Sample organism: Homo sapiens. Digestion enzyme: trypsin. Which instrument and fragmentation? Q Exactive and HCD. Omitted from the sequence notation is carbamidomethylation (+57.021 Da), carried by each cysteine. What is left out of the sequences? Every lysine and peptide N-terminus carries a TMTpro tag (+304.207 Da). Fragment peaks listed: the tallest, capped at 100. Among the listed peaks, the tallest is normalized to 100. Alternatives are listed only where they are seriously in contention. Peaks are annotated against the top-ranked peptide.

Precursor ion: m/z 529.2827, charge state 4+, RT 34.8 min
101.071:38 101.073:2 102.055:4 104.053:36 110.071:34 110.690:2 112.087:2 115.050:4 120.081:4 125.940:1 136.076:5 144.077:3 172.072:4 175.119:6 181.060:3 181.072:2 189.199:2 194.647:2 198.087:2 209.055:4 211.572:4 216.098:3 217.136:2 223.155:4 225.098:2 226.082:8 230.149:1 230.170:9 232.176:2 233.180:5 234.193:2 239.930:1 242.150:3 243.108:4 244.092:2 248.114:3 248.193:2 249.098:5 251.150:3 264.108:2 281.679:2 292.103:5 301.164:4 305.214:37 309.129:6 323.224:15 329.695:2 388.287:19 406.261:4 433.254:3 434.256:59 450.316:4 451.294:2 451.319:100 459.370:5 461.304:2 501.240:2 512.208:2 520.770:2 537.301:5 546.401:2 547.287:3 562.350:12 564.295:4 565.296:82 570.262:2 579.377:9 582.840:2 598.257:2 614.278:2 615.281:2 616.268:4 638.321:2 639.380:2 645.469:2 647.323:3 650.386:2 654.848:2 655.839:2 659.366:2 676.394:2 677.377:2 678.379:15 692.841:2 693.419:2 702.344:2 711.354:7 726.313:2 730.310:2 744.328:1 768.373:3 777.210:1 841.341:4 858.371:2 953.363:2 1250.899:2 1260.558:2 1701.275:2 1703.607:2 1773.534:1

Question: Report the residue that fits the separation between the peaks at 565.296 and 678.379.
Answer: The distance between the peaks is 113.083, which fits the residue mass of leucine or isoleucine (L/I), 113.084.

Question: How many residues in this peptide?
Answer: 12 residues in total.

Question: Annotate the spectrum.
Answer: y1 at 451.319 | y2 at 579.377 | y3 at 693.419 | y8^2 at 654.848 | b1 at 434.256 | b2 at 565.296 | b3 at 678.379 | b8^2 at 647.323 | b9^2 at 711.354 | b10^2 at 768.373 | y2-NH3 at 562.350 | y2-NH3^2 at 281.679 | y3-NH3 at 676.394 | b2-H2O at 547.287 | b8-H2O^2 at 638.321 | b9-H2O^2 at 702.344 | a1 at 406.261 | a2 at 537.301 | a3 at 650.386 | SQ-H2O internal at 198.087 | SQ internal at 216.098 | LQ internal at 242.150 | QN internal at 243.108 | QD internal at 244.092 | RESQ internal at 501.240 | imm Q at 101.071 | imm E at 102.055 | imm M at 104.053 | imm R-NH3 at 112.087 | whole tag at 305.214

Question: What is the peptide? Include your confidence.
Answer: EMLQDRESQNQK
Confidence: 99%

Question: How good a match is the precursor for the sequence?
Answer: We calculate m/z 529.2844, so the error is -3.1 ppm.

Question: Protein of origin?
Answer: LIM domain only protein 7 (LMO7, Q8WWI1), residues 783 to 794.

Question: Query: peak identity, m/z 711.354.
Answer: For m/z 711.354, the assignment is b9^2: the first 9 residues (EMLQDRESQ), charge 2+.

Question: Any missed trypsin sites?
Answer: 1: after R6.